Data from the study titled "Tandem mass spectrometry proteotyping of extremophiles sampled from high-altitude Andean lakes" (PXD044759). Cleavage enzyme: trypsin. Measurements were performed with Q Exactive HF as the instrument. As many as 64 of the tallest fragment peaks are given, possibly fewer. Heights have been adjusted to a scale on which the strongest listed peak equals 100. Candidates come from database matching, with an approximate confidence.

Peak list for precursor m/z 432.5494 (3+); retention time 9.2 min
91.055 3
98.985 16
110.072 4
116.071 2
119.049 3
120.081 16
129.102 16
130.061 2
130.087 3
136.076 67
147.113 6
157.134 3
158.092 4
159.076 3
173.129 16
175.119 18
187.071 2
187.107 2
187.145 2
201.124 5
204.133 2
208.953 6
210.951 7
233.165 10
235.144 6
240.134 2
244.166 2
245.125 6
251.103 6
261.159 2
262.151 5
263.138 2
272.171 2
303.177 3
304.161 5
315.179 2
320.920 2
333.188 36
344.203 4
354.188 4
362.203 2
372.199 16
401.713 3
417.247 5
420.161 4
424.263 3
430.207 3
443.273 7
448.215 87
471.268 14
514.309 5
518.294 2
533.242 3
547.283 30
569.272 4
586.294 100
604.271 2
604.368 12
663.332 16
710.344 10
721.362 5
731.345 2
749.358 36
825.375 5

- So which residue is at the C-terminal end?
  R = arginine.

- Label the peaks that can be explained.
  175.119 -> y1 +R | 262.151 -> y2 +S | 333.188 -> y3 +A | 448.215 -> y4 +D | 547.283 -> y5 +V | 710.344 -> y6 +Y | 825.375 -> y7 +D | 372.199 -> b4 | 471.268 -> b5 +V | 586.294 -> b6 +D | 749.358 -> b7 +Y | 158.092 -> y1-NH3 | 245.125 -> y2-NH3 | 315.179 -> y3-H2O | 430.207 -> y4-H2O | 533.242 -> y10-NH3++ | 354.188 -> b4-H2O | 569.272 -> b6-NH3 | 731.345 -> b7-H2O | 344.203 -> a4 | 443.273 -> a5 | 721.362 -> a7 | 159.076 -> internal-GT | 173.129 -> internal-TV-CO | 187.071 -> internal-DA | 201.124 -> internal-TV | 235.144 -> internal-YV-CO | 263.138 -> internal-YV | 136.076 -> Y immonium

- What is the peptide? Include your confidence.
  RGGTVDYVDASR
Estimated confidence: 99%